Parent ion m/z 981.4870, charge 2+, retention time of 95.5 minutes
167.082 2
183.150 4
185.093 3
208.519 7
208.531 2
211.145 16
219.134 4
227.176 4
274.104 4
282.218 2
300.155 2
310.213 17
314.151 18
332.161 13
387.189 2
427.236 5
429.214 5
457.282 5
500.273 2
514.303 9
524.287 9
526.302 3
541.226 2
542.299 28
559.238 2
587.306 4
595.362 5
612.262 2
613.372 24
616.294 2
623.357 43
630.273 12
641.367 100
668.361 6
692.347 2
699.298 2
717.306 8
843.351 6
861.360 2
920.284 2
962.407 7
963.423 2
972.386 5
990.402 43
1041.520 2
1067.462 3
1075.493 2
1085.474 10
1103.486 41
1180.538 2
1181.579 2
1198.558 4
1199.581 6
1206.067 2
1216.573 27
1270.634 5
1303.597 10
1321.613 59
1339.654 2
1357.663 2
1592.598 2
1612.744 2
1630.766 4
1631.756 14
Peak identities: y2 219.134, y7 692.347, y14 1321.613, b2 185.093, b3 332.161, b4 429.214, b5 542.299, b6 641.367, b10 1041.520, b13 1270.634, b14 1357.663, b17 1630.766, y5-H2O 500.273, y6-H2O 587.306, y14-H2O 1303.597, b2-H2O 167.082, b3-H2O 314.151, b5-H2O 524.287, b6-H2O 623.357, b12-H2O 1181.579, b14-H2O 1339.654, b17-H2O 1612.744, a5 514.303, a6 613.372, int(PL-CO) 183.150, int(PL) 211.145, int(LL) 227.176, int(SGE) 274.104, int(GEL) 300.155, int(PLV) 310.213, int(SGEL) 387.189, int(FPLV) 457.282, int(PESSSA) 559.238
First choice: PSFPLVPESSSAASSGELLS - 99%
PTMs: none | Calculated monoisotopic mass: 1960.9630 Da | Precursor error: -1.8 ppm | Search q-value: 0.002 | Species: Homo sapiens | Neutral mass: 1960.959 Da | Order not shown by the fragments: P1-S2, P7-S10, S11-A13, S15-E17, L19-S20

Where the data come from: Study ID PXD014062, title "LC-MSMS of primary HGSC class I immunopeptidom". Derived from Homo sapiens. Survey of the MHC class I immunopeptidome of primary high-grade serous ovarian cancer tumors to find tumor-specific antigens, including those from non-exonic and aberrantly expressed sequences. Each tumor was analysed separately, with some tumors injected twice; there are no treatment or control groups. Recorded for this sample: material: ovarian tumor tissue; clinical group: high-grade serous ovarian carcinoma; extract: MHC class I immunoprecipitated peptides (W6/32). Enzyme field: none; sample not digested. MS/MS acquired on Q Exactive HF.